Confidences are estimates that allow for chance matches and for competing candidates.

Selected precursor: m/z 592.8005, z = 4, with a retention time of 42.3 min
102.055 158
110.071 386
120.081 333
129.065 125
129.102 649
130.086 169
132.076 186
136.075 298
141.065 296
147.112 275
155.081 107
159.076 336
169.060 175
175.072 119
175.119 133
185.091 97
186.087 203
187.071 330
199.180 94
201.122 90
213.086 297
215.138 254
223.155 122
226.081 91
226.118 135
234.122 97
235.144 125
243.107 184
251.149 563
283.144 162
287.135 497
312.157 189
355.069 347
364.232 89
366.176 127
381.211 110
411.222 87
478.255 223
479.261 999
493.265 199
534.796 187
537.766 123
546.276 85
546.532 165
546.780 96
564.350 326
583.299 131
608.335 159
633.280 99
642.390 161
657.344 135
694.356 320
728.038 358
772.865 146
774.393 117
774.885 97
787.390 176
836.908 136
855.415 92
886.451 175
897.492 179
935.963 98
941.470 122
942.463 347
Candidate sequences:
1) GQPDVVVKEDEEYKRVDFSK with an M+1 precursor	90%
Calculated mass: 2366.1754 Da
Protein's organism: Homo sapiens
Observed mass: 2367.173 Da (M+1 peak)
Order not shown by the fragments: G1-Q2, E9-D17, F18-S19
Annotated peaks:
- 147.112: y_1
- 381.211: y_3
- 772.865: y_12^2+
- 836.908: y_13^2+
- 886.451: y_14^2+
- 657.344: y_16^3+
- 728.038: y_18^3+
- 546.276: y_18^4+
- 186.087: b_2
- 283.144: b_3
- 129.102: y_1-18
- 130.086: y_1-17
- 169.060: b_2-17
- 312.157: internal-PDV
- 411.222: internal-PDVV
- 102.055: immonium E
- 120.081: immonium F
- 136.075: immonium Y
- 546.532: y_18^4+ M+1
- 546.780: y_18^4+ M+2

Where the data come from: The sample material stems from Homo sapiens. The sample: material: ejaculated spermatozoa. The digesting enzyme was trypsin. For these spectra the fragmentation method was HCD.